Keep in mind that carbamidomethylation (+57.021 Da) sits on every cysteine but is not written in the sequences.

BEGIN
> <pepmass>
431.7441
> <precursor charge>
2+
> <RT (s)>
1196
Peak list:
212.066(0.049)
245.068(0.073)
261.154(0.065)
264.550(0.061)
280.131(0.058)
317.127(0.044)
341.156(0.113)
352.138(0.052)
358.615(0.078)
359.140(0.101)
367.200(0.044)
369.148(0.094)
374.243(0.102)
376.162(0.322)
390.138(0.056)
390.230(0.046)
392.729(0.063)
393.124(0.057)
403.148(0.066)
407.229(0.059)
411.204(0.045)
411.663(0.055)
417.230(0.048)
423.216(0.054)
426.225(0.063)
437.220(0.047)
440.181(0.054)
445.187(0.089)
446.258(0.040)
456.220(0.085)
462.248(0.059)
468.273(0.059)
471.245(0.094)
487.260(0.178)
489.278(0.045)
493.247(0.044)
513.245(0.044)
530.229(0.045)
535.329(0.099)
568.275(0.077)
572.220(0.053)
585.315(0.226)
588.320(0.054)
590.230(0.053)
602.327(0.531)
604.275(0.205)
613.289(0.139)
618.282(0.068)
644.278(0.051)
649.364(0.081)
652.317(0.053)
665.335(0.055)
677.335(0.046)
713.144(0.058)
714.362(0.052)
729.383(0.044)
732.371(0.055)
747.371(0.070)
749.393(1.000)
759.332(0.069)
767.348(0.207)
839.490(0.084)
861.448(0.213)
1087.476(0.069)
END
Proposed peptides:
* LFNNLNK (confidence 60%)
* IFNNINK (confidence 25%)
* none of these (confidence 15%)
The sequence fits with Ile and with Leu.
Peak identities, taking the likeliest candidate: 261.154 [y2], 374.243 [y3], 376.162 [int. FNN], 456.220 [int. NNLN], 602.327 [b5], 732.371 [y6-NH3], 749.393 [y6]

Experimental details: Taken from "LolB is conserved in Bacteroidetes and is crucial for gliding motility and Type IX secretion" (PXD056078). The sample comes from Flavobacterium johnsoniae. Digestion protease: trypsin. Mass spectrometer: timsTOF Pro.